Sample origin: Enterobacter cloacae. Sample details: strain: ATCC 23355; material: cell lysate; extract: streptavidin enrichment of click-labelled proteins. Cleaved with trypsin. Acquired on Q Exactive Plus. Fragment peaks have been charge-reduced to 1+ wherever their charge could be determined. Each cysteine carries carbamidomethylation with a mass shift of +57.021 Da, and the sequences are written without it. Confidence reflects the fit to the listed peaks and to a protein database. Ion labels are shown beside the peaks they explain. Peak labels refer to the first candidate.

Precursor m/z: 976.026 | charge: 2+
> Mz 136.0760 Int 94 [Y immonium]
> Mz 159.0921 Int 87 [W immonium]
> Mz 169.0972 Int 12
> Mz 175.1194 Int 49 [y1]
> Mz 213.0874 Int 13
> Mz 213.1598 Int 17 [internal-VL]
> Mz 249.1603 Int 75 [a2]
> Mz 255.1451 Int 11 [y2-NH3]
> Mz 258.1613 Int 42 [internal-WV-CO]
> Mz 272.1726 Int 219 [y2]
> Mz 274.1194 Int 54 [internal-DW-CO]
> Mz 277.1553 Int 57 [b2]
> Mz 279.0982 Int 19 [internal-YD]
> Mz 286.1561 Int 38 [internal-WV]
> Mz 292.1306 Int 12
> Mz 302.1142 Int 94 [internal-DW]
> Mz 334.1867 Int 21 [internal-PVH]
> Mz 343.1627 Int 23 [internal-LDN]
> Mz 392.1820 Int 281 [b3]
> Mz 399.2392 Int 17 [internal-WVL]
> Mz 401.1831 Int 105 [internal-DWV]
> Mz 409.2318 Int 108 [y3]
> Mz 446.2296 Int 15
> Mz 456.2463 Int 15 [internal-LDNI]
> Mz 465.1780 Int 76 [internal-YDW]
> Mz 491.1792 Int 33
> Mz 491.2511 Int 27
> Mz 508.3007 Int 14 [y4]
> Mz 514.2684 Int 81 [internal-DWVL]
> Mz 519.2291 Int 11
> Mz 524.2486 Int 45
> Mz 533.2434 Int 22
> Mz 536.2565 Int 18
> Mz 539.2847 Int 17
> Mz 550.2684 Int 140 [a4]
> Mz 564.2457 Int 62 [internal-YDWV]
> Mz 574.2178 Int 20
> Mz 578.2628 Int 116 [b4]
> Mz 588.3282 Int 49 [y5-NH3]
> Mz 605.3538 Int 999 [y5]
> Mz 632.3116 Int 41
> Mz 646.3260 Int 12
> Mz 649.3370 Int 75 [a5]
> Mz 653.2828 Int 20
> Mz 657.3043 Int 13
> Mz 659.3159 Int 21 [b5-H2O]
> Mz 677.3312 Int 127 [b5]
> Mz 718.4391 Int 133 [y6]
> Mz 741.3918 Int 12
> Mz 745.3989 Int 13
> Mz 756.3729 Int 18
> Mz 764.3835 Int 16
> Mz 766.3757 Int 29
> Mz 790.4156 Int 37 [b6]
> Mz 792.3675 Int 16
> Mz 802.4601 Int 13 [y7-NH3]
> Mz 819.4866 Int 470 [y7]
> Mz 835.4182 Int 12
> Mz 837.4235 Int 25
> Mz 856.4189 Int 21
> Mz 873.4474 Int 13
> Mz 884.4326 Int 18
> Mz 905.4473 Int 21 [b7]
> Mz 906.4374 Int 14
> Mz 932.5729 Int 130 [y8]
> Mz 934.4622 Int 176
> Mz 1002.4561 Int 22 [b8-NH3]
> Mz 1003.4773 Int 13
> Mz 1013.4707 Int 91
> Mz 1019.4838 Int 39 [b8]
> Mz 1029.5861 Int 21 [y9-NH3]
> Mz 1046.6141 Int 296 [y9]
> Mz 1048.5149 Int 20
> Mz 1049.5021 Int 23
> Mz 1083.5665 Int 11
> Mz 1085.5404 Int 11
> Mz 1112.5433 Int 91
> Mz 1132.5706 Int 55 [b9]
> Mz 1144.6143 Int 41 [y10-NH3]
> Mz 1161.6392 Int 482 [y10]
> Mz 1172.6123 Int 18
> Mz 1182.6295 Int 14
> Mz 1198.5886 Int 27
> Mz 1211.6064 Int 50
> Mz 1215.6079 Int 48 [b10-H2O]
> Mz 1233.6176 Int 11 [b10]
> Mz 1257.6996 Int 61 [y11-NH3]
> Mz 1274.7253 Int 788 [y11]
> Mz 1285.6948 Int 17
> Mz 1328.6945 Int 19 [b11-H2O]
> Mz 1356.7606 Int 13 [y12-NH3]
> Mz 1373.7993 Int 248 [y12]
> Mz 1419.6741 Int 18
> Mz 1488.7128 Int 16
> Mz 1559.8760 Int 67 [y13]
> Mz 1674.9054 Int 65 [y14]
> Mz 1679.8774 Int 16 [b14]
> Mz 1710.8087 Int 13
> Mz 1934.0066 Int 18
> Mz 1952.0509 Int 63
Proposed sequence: LYDWVLDNITIPVHPR
Match confidence: confident
Mods: none; Molecular formula: C92H139N23O24; Explained intensity: 84%; Cleavages seen: 14 of 15; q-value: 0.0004; Observed mass: 1950.037 Da; Order taken from the database: L1-Y2